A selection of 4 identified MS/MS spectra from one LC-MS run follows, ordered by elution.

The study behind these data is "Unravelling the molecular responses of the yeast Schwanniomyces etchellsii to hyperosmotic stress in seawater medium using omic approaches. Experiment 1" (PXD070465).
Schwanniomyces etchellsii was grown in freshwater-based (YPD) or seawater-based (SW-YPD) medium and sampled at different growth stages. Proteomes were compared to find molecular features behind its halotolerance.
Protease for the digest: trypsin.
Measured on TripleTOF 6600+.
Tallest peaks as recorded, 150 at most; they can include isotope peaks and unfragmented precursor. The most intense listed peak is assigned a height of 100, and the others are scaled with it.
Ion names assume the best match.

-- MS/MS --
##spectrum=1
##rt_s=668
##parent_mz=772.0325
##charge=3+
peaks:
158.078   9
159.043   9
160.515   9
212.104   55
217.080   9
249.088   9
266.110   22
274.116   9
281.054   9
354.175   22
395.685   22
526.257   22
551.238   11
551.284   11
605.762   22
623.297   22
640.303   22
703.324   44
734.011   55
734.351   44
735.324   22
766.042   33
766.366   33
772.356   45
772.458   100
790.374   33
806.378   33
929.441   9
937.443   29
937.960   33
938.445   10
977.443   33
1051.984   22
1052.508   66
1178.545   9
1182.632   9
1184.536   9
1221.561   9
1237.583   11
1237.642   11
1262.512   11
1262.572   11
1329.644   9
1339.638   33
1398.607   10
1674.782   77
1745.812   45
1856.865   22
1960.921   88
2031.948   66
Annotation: y6 703.324 | y7 790.374 | y7^2 395.685 | y10 1178.545 | y14 1674.782 | y15 1745.812 | y16^2 937.443 | y17 1960.921 | y18 2031.948 | y19^2 1051.984 | b2 212.104 | b4 354.175 | b7 640.303 | b12 1237.583 | b15^2 806.378 | y16-NH3 1856.865 | b3-NH3 266.110 | parent-H2O^3 766.042 | parent-NH3^3 766.366 | ES internal 217.080 | WS internal 274.116
What it could be:
#1 NPAASQAPNRETTWSPSQESR (firm)
Modified residues: none
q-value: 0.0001

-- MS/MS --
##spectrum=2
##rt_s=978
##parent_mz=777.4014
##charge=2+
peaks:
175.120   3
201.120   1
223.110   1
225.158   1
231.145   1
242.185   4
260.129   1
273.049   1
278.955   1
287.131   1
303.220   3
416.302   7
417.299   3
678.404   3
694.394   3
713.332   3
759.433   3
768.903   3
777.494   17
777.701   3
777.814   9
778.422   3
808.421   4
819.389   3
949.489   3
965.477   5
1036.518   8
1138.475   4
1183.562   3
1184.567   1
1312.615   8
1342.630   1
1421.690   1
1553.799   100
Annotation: y2 303.220 | y3 416.302 | y5 678.404 | y8 965.477 | y9 1036.518 | y10 1183.562 | y11 1312.615 | b2 242.185 | b2-NH3 225.158 | parent-NH3^2 768.903 | parent 1553.799 | y10 13C 1184.567
What it could be:
#1 IKEFAGDDFDLRK (firm)
Modified residues: none
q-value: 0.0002

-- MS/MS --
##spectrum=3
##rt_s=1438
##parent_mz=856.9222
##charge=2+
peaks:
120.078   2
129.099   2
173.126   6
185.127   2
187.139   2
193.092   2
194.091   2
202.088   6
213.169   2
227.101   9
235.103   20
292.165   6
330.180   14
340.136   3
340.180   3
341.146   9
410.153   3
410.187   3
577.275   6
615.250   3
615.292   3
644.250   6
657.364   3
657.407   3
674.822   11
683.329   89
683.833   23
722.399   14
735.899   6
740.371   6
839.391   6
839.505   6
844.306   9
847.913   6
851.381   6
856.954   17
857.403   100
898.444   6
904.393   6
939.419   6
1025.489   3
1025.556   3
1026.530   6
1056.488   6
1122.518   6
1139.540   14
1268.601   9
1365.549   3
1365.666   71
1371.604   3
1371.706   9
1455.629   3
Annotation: y6 722.399 | y9 1025.489 | y10 1139.540 | y11 1268.601 | y12 1365.666 | y12^2 683.329 | b2 235.103 | y2-H2O 292.165 | y10-NH3 1122.518 | y12-NH3^2 674.822 | b3-H2O 330.180 | parent-H2O^2 847.913 | PE internal 227.101 | PENSTD internal 644.250 | imm(F) 120.078 | y12^2 13C 683.833
What it could be:
#1 FSIPENSTDAELVYK (good)
Modified residues: none
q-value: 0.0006

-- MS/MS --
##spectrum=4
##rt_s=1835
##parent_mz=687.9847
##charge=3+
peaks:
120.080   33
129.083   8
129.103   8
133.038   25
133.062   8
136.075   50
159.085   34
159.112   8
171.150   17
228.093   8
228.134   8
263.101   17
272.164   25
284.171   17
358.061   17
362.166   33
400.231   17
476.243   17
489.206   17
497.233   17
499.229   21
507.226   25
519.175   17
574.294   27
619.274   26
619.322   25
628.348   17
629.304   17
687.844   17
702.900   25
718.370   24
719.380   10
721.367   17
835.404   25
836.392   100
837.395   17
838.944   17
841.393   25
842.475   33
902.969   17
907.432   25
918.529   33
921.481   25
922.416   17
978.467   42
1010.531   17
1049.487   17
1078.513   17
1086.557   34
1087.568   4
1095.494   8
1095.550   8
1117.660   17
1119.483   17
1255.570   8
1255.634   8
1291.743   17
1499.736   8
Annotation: y4 400.231 | y6 574.294 | y7 721.367 | y8 836.392 | y9 907.432 | y10 978.467 | b4-NH3 489.206 | b7-H2O 835.404 | imm(F) 120.080 | imm(Y) 136.075 | y8 13C 837.395
What it could be:
#1 QTFELAYC(+57.02)AAADFSSAGPR (good)
Modified residues: carbamidomethylation on C8
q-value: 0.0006